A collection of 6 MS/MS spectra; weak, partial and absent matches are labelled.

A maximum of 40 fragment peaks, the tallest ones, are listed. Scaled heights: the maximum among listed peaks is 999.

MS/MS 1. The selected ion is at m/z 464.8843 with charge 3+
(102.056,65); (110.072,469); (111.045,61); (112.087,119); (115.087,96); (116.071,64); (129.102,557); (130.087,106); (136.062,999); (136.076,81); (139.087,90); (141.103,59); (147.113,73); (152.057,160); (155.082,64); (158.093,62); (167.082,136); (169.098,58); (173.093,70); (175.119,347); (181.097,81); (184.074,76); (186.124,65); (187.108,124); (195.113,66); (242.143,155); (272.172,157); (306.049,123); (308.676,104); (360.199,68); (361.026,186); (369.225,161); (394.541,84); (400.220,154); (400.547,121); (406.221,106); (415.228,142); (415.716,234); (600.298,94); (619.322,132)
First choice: GKDVEPPS[Phospho]PTASK
Match probability: 0.65
Not ruled out: GKDVEPPSPT[Phospho]ASK, 0.10; GKDVEPPSPTAS[Phospho]K, 0.10
Fragment ions, taking the likeliest candidate:
129.102	y1-H2O
400.220	b4
619.322	y12-H3PO4 2+
130.087	y1-NH3
147.113	y1
186.124	b2
102.056	immonium E
169.098	b2-NH3

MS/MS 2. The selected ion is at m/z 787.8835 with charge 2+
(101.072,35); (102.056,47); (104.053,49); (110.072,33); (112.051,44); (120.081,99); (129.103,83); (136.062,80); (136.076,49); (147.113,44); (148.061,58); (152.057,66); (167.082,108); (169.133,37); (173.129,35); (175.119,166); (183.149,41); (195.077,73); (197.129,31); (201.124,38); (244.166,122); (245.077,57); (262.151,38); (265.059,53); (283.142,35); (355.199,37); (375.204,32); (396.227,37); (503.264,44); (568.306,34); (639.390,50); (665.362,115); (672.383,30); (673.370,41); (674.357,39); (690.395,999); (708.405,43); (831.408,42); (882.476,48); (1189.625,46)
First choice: FAPS[Phospho]PLNEGPIQPK
Match probability: 0.90
Fragment ions:
244.166	y2
665.362	y13-H3PO4 2+
120.081	immonium F
129.103	y1-H2O
639.390	y6
882.476	y8
102.056	immonium E
147.113	y1
355.199	y3-NH3
101.072	immonium Q

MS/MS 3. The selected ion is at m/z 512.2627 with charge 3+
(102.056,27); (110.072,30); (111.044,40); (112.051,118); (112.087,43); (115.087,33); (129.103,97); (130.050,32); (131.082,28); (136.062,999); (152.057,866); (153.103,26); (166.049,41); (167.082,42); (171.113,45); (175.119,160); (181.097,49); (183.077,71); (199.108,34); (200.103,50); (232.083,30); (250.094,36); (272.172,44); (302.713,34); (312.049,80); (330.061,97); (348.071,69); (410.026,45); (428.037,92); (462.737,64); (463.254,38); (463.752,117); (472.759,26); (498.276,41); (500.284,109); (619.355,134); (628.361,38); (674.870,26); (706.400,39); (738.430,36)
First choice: AQSSVRPKT[Phospho]PVER
Match probability: 0.65
Not ruled out: AQS[Phospho]SVRPKTPVER, 0.20; AQSS[Phospho]VRPKTPVER, 0.05
Fragment ions, taking the likeliest candidate:
175.119	y1
619.355	y11-H3PO4 2+
500.284	y4
183.077	b2-NH3
200.103	b2
112.087	immonium R-NH3
102.056	immonium E

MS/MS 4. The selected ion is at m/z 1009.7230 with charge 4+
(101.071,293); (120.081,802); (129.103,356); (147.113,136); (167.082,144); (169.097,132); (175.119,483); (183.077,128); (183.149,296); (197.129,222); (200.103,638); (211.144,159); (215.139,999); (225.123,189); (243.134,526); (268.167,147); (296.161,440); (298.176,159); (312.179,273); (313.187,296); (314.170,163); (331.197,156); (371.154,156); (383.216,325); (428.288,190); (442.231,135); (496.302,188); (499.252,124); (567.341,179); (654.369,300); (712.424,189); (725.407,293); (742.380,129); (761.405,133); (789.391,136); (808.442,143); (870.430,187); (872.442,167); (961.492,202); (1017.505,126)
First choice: EIAQPTGDKTAAQFSVS[Phospho]PSTFQSPISSSSFM[Oxidation]ASALAHR
Match probability: 0.35
Not ruled out: EIAQPTGDKTAAQFSVSPSTFQS[Phospho]PISSSSFM[Oxidation]ASALAHR, 0.20; EIAQPTGDKTAAQFS[Phospho]VSPSTFQSPISSSSFM[Oxidation]ASALAHR, 0.10; EIAQPTGDKTAAQFSVSPS[Phospho]TFQSPISSSSFM[Oxidation]ASALAHR, 0.05; anything else, 0.30
Fragment ions, taking the likeliest candidate:
215.139	a2
120.081	immonium F
200.103	internal AQ
243.134	b2
175.119	y1
296.161	b3-H2O
383.216	y3
654.369	y6
183.149	internal PI-CO
313.187	internal IAQ
101.071	immonium Q
725.407	y7
312.179	y2
225.123	b2-H2O
496.302	y4
567.341	y5
872.442	y8
314.170	b3
298.176	internal SPI
211.144	internal PI
371.154	internal PTGD
808.442	y8-CH4SO
789.391	y15 2+
442.231	b4
499.252	internal PTGDK

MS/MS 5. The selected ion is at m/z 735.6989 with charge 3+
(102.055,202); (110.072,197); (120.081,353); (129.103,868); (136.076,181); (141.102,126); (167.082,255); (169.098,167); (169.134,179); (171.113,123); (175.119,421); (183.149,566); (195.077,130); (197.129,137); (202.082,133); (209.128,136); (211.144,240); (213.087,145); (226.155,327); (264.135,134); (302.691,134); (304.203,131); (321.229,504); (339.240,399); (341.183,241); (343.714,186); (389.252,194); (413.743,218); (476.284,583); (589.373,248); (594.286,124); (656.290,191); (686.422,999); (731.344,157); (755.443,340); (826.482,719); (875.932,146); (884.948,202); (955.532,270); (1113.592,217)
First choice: KPLPDKAEDGTEAS[Phospho]PLSTIR
Match probability: 0.99
Fragment ions:
686.422	y6
826.482	y8-H3PO4
476.284	y4
183.149	internal PL-CO
321.229	b3-H2O
175.119	y1
339.240	b3
755.443	y7-H3PO4
226.155	b2
955.532	y9-H3PO4
589.373	y5
341.183	internal PDK
211.144	internal PL
413.743	y8-H3PO4 2+
1113.592	y11-H3PO4
884.948	y17-H3PO4 2+
102.055	immonium E
389.252	y3
656.290	internal PDKAED
343.714	y6 2+
213.087	internal PD
209.128	b2-NH3

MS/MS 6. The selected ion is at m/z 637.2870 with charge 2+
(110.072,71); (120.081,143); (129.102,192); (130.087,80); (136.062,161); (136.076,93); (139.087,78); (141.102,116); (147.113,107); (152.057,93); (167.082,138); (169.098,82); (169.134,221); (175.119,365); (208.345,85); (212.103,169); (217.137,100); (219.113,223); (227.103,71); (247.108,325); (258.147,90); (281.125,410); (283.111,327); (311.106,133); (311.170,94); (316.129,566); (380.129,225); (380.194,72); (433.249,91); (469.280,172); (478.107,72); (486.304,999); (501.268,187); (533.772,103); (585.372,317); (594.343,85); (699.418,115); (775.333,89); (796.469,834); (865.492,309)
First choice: M[Oxidation]YS[Phospho]PNVPTLR
Match probability: 0.99
Fragment ions:
486.304	y4
796.469	y7
175.119	y1
283.111	a2
247.108	b2-CH4SO
585.372	y5
865.492	y8-H3PO4
380.129	b3-H3PO4
469.280	y4-NH3
212.103	internal PN
311.106	b2
699.418	y6
311.170	internal PNV
136.076	immonium Y
433.249	y8-H3PO4 2+
478.107	b3

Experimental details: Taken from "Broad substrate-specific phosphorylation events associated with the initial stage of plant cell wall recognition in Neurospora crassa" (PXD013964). The sample under study is from Neurospora crassa. The peptides come from proteins digested with trypsin. Data acquired on Q Exactive.